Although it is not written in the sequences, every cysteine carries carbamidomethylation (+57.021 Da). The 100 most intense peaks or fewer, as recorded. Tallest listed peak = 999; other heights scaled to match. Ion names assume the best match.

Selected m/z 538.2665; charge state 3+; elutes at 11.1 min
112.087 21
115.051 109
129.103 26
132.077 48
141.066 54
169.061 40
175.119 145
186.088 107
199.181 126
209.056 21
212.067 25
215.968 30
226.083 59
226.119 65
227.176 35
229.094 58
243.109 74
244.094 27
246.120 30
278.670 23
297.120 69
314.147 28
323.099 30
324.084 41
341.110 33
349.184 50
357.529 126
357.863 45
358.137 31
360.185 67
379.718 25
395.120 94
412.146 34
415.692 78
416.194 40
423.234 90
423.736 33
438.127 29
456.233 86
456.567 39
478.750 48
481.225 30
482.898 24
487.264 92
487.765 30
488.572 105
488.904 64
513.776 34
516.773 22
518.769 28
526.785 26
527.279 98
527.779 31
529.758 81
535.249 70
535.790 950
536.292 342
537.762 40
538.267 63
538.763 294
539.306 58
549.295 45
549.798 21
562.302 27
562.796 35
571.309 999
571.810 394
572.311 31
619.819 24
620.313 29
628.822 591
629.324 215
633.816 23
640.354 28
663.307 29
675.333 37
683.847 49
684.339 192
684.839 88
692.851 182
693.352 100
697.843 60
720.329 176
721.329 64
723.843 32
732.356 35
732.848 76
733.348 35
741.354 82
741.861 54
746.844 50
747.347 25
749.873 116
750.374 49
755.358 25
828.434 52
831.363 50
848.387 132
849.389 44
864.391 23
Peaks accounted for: 175.119 is y1, 278.670 is y4 2+, 379.718 is y6 2+, 423.234 is y7 2+, 487.264 is y8 2+, 535.790 is y9 2+, 571.309 is y10 2+, 628.822 is y11 2+, 692.851 is y12 2+, 749.873 is y13 2+, 115.051 is b1, 229.094 is b2, 640.354 is y5-NH3, 828.434 is y7-NH3, 478.750 is y8-NH3 2+, 526.785 is y9-H2O 2+, 527.279 is y9-NH3 2+, 562.302 is y10-H2O 2+, 562.796 is y10-NH3 2+, 619.819 is y11-H2O 2+, 620.313 is y11-NH3 2+, 683.847 is y12-H2O 2+, 684.339 is y12-NH3 2+, 741.354 is y13-NH3 2+, 212.067 is b2-NH3, 538.267 is parent 3+, 226.119 is internal-PQ, 243.109 is internal-NQ, 244.094 is internal-QD, 358.137 is internal-NQD, 112.087 is imm R-NH3, 423.736 is y7 2+ 13C, 487.765 is y8 2+ 13C, 527.779 is y9-NH3 2+ 13C, 536.292 is y9 2+ 13C, 571.810 is y10 2+ 13C, 572.311 is y10 2+ 13C2, 629.324 is y11 2+ 13C, 684.839 is y12-NH3 2+ 13C, 693.352 is y12 2+ 13C, 741.861 is y13-NH3 2+ 13C, 750.374 is y13 2+ 13C
Candidate: [+43.0058]-ANQDAPQSTTPQRR (85%); another sequence or form (15%)
Mods: carbamylation on the N-terminus; Calculated monoisotopic mass: 1611.7713 Da; Share of listed intensity explained: 64%; Residues the ladder does not order: P11-R13

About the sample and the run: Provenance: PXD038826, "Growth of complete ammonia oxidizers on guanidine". The material is from Candidatus Nitrospira inopinata. The proteins were cleaved with trypsin. Spectra were acquired by HCD fragmentation; the instrument was Q Exactive HF.